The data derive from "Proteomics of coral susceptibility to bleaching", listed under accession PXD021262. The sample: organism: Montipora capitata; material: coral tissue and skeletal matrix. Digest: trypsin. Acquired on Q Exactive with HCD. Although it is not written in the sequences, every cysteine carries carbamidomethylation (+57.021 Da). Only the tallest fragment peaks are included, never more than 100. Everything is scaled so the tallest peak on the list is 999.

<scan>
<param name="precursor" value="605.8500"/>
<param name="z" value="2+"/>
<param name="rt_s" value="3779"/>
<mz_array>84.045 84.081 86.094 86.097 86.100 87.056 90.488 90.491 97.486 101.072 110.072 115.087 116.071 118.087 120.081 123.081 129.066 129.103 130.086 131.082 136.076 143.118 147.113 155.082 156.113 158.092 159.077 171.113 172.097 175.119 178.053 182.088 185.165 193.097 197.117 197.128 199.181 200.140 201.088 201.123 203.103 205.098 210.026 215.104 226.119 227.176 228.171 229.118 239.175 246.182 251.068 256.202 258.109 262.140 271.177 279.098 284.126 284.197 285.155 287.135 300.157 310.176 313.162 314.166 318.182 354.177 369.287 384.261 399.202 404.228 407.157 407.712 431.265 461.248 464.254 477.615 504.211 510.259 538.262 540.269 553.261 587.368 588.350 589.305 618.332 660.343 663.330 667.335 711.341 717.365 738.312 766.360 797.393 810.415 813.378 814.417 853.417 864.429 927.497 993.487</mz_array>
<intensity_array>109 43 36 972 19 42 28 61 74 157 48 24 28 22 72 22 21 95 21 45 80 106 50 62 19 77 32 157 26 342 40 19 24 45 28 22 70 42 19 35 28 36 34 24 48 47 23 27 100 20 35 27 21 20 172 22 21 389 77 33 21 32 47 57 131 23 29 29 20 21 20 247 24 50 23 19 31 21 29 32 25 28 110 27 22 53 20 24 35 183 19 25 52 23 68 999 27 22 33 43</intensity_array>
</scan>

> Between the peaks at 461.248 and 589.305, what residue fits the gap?
The spacing comes out at 128.057. That corresponds to glutamine (Q), residue mass 128.059.

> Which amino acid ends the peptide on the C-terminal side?
Arginine (R).

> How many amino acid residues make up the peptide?
A total of 12 residues.

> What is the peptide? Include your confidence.
- LGLLPGAQGTQR (99%)

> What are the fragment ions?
{"y8": 814.417, "imm L/I": 86.097, "b3": 284.197, "y1": 175.119, "y8²⁺": 407.712, "y7": 717.365, "imm Q": 101.072, "b2": 171.113, "imm Q-NH3": 84.045, "a2": 143.118, "y1-NH3": 158.092, "int(LL-CO)": 199.181, "int(PG)": 155.082, "y6": 660.343, "y8-NH3": 797.393, "y4": 461.248, "int(PGA)": 226.119, "int(LL)": 227.176, "int(GT-CO)": 131.082, "y9": 927.497, "int(QGT)": 287.135, "int(GT)": 159.077, "a3": 256.202, "y5": 589.305, "y9²⁺": 464.254, "int(PGAQ)": 354.177, "int(GA)": 129.066, "y3": 404.228, "y8-NH3²⁺": 399.202}

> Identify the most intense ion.
m/z 814.417 represents y8, namely the last 8 residues (PGAQGTQR), charge 1+.